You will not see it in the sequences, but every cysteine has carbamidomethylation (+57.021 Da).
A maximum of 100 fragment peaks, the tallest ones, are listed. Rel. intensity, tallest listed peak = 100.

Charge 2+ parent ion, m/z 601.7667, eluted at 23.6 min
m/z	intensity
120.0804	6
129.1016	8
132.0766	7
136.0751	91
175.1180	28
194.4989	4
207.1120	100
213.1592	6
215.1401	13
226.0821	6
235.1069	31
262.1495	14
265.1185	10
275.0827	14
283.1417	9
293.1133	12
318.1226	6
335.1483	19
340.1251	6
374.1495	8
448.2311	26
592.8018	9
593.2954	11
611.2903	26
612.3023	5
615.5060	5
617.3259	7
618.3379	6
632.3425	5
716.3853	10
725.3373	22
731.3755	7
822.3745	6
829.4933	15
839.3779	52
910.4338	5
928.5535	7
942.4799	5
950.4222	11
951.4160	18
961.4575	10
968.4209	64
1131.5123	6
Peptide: AYENNYLCR
Match confidence: uncertain
Not ruled out: AYENNYICR (uncertain)
I/L variants: identical fragment masses.
Interpreted peaks (first sequence): immonium Y 136.0751, y1 175.1180, a2 207.1120, b2 235.1069, internal YE-CO 265.1185, internal YE 293.1133, y2-NH3 318.1226, y2 335.1483, y3 448.2311, y4 611.2903, y5 725.3373, y6 839.3779, y7 968.4209

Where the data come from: The sample analysed here came from Caenorhabditis elegans. The digesting enzyme was trypsin. Precursors were fragmented using HCD; instrument: Orbitrap Exploris 480.